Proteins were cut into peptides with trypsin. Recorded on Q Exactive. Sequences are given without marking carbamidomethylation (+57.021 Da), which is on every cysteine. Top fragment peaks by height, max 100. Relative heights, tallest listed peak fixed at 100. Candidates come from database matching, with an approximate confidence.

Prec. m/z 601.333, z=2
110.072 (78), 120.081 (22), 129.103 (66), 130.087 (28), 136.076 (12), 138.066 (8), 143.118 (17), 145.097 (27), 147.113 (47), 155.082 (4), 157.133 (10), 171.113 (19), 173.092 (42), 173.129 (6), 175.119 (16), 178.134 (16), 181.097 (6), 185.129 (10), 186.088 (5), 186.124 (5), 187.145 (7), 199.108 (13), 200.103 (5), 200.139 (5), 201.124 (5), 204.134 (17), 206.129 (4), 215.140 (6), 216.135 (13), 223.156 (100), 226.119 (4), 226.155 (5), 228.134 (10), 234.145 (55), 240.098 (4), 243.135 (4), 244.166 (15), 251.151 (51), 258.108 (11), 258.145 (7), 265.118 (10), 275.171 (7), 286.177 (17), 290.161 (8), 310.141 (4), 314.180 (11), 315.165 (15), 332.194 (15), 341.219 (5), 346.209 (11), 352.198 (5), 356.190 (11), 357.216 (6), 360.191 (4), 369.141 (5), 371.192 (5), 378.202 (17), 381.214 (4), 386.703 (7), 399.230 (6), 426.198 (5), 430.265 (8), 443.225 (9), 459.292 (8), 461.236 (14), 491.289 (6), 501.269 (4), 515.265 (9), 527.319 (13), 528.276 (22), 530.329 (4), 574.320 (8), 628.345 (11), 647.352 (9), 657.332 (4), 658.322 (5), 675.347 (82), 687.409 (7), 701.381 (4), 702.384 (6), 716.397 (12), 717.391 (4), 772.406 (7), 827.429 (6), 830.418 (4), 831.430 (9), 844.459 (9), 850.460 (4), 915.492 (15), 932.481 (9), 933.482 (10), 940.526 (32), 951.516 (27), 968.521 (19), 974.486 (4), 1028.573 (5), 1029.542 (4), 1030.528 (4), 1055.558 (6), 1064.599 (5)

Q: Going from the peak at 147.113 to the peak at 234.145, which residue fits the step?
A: Observed difference: 87.032. Matching residue: serine (S). Residue mass: 87.032.

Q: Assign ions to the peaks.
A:
- y1, 147.113
- y2, 234.145
- y4, 430.265
- y5, 527.319
- y8, 932.481
- b3, 399.230
- b4, 528.276
- b5, 675.347
- b6, 772.406
- b6²⁺, 386.703
- b8, 968.521
- b9, 1055.558
- y1-H2O, 129.103
- y1-NH3, 130.087
- y2-H2O, 216.135
- b5-H2O, 657.332
- b5-NH3, 658.322
- a5, 647.352
- a8, 940.526
- internal-PPVS, 381.214
- F immonium, 120.081
- y8+i, 933.482

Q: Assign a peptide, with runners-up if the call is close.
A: RLEEFPPVSK
Confidence in the match: 99%

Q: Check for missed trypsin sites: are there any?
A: After R1; 1 in total.

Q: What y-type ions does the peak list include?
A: y1, y2, y4, y5 and y8.

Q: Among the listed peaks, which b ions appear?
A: b3, b4, b5, b6, b8 and b9.

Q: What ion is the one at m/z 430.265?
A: The peak at m/z 430.265 is y4: the last 4 residues (PVSK), charge 1+.